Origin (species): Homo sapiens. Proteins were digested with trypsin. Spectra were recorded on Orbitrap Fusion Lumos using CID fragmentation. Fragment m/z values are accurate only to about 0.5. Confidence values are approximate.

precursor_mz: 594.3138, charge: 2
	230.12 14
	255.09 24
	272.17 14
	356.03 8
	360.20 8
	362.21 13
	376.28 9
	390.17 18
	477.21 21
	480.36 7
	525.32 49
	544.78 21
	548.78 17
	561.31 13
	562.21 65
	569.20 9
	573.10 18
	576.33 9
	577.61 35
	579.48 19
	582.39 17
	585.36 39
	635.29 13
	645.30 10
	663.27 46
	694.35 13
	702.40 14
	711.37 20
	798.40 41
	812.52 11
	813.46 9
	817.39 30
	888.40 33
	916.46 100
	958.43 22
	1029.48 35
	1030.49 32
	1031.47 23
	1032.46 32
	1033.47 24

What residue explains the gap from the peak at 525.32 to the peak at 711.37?
The distance between the peaks is 186.05, which fits the residue mass of tryptophan (W), 186.08.

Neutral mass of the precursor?
The m/z less the proton mass (1.00728), all multiplied by 2, is 1186.613 Da.

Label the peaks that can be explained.
272.17  y2
525.32  y5
711.37  y6
798.40  y7
390.17  b1
477.21  b2
663.27  b3
817.39  b5
916.46  b6
255.09  y2-NH3
694.35  y6-NH3
645.30  b3-H2O
362.21  a1
635.29  a3
585.36  parent-H2O++

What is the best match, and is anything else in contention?
[+229.1629]-C[+57.0215]SWPGVPR
Match confidence: confident

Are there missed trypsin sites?
Missed sites: 0.

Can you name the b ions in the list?
b1, b2, b3, b5 and b6.

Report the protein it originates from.
TBC1 domain family member 22B (TBC1D22B, Q9NU19), residues 206 to 213.